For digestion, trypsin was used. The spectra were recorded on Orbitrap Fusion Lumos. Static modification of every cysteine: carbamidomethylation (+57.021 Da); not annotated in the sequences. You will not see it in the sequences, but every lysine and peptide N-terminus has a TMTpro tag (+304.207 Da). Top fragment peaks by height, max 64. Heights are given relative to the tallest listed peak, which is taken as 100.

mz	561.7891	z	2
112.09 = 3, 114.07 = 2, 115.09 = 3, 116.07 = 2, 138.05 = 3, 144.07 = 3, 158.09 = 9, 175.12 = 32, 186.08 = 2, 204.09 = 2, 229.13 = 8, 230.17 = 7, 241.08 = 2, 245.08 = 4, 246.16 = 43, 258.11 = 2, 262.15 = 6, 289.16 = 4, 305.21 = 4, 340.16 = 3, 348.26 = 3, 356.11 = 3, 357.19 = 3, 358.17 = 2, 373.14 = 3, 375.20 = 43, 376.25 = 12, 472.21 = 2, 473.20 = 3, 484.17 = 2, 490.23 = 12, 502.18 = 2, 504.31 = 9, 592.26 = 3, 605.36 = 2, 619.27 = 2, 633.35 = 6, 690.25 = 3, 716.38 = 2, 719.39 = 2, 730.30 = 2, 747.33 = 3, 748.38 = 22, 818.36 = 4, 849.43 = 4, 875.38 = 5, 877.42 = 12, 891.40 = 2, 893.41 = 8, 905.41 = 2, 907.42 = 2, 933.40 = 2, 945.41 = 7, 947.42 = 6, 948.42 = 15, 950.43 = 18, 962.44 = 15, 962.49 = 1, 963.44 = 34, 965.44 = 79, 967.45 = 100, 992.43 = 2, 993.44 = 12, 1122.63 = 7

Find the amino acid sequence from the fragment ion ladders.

The neutral mass is 1121.564 Da for the 2+ precursor at m/z 561.7891.

Stepping through the y ions from the C-terminus, beginning from water plus a proton (19.018):
y1 175.12: +156.10 = R
y2 246.16: +71.04 = A
y3 375.20: +129.04 = E
y4 490.23: +115.03 = D
y5 619.27: +129.04 = E
y6 747.33: +128.06 = Q
Whole peptide (MH+) minus the last y ion: 375.24 = A with the terminal +304.21

The b-ion series, read from the N-terminus, with a start of 1.007 (one proton):
b1 376.25: +375.24 = A with the terminal +304.21
b2 504.31: +128.06 = Q
b3 633.35: +129.04 = E
b4 748.38: +115.03 = D
b5 877.42: +129.04 = E
Subtracting water and the last b ion from MH+: 227.14 = a mass that would fit A + R, or L/I + N, or Q + V

The peptide comes out as AQEDEAR, calculated mass 1121.564 Da.

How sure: 99%
Fragment ions: 175.12 (y1) | 246.16 (y2) | 375.20 (y3) | 490.23 (y4) | 619.27 (y5) | 747.33 (y6) | 376.25 (b1) | 504.31 (b2) | 633.35 (b3) | 748.38 (b4) | 877.42 (b5) | 158.09 (y1-NH3) | 229.13 (y2-NH3) | 357.19 (y3-H2O) | 358.17 (y3-NH3) | 472.21 (y4-H2O) | 473.20 (y4-NH3) | 730.30 (y6-NH3) | 348.26 (a1) | 605.36 (a3) | 849.43 (a5) | 373.14 (internal QED) | 502.18 (internal QEDE) | 112.09 (imm(R-NH3)) | 305.21 (tag ion)